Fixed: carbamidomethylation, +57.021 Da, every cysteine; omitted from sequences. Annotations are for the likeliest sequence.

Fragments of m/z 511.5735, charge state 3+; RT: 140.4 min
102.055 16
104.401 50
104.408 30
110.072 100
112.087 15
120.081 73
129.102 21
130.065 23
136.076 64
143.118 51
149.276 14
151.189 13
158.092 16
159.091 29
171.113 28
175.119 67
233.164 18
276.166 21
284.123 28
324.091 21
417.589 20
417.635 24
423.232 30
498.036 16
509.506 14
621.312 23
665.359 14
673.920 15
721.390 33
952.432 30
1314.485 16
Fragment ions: 102.055 (imm. E) | 110.072 (imm. H) | 112.087 (imm. R-NH3) | 120.081 (imm. F) | 143.118 (a2) | 158.092 (y1-NH3) | 159.091 (imm. W) | 171.113 (b2) | 175.119 (y1) | 276.166 (y2) | 423.232 (y3) | 665.359 (y5) | 952.432 (y8)
Peptide: LGWSHGDDELFTR (confidence 99%)
Mods: none
Formula: C68H97N19O22
Theoretical neutral mass: 1531.7056 Da
Explained intensity: 53%
Cleavages seen: 6 of 12
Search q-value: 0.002
Source protein: Glutamate--tRNA ligase (gltX, Q7WFA9)
Position in protein: 290-302
Order taken from the database: L1-G2, W3-H5, G6-D8, E9-L10

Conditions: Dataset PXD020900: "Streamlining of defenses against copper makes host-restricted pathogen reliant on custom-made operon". Sample source (organism): Bordetella bronchiseptica. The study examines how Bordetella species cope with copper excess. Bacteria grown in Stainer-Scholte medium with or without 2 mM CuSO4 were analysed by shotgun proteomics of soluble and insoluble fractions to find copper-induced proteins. Conditions of this sample: material: cells; medium: Stainer-Scholte medium. Protein digestion was performed with trypsin. MS/MS acquired on Q Exactive.